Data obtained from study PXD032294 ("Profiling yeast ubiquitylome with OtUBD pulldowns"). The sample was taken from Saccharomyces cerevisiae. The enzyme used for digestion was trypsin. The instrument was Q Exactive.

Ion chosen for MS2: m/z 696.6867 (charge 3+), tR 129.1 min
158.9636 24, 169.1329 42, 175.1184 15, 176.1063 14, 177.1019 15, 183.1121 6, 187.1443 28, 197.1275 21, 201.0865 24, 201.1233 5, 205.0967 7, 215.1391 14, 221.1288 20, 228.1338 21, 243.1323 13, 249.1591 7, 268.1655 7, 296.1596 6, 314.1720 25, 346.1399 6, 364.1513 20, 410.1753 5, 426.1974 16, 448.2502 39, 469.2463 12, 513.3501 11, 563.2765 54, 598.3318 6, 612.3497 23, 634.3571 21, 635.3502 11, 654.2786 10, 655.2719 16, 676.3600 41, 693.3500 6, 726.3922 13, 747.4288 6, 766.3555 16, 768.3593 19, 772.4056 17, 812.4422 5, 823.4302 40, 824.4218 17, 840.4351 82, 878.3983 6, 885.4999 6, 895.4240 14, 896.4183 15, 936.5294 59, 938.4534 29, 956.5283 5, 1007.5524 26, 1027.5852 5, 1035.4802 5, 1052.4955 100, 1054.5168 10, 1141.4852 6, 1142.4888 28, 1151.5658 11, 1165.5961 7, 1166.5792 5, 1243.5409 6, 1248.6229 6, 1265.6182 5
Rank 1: GFLIHSGQPVNDFIDTATR (99%)
Formula: C93H142N26O29
Calculated mass: 2087.0436 Da
Error: -2.6 ppm
Cleavages seen: 10 of 18
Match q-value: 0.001
Protein: Small ribosomal subunit protein uS3 (RPS3, P05750)
Protein's organism: Saccharomyces cerevisiae
Residues whose order the peaks leave open: G1-F2, L3-Q8, T16-T18
Interpreted peaks:
158.9636 24 none, 169.1329 42 none, 175.1184 15 y1+, 176.1063 14 none, 177.1019 15 a2+, 183.1121 6 none, 187.1443 28 none, 197.1275 21 none, 201.0865 24 none, 201.1233 5 none, 205.0967 7 b2+, 215.1391 14 none, 221.1288 20 none, 228.1338 21 none, 243.1323 13 none, 249.1591 7 none, 268.1655 7 none, 296.1596 6 none, 314.1720 25 none, 346.1399 6 none, 364.1513 20 none, 410.1753 5 HSGQ internal, 426.1974 16 PVND internal, 448.2502 39 y4+, 469.2463 12 b9++, 513.3501 11 none, 563.2765 54 y5+, 598.3318 6 none, 612.3497 23 none, 634.3571 21 none, 635.3502 11 none, 654.2786 10 none, 655.2719 16 none, 676.3600 41 y6+, 693.3500 6 none, 726.3922 13 none, 747.4288 6 none, 766.3555 16 none, 768.3593 19 none, 772.4056 17 none, 812.4422 5 a8+, 823.4302 40 y7+, 824.4218 17 none, 840.4351 82 b8+, 878.3983 6 none, 885.4999 6 none, 895.4240 14 none, 896.4183 15 none, 936.5294 59 none, 938.4534 29 y8+, 956.5283 5 none, 1007.5524 26 none, 1027.5852 5 none, 1035.4802 5 y9-NH3+, 1052.4955 100 y9+, 1054.5168 10 none, 1141.4852 6 none, 1142.4888 28 none, 1151.5658 11 y10+, 1165.5961 7 none, 1166.5792 5 none, 1243.5409 6 none, 1248.6229 6 y11+, 1265.6182 5 b12+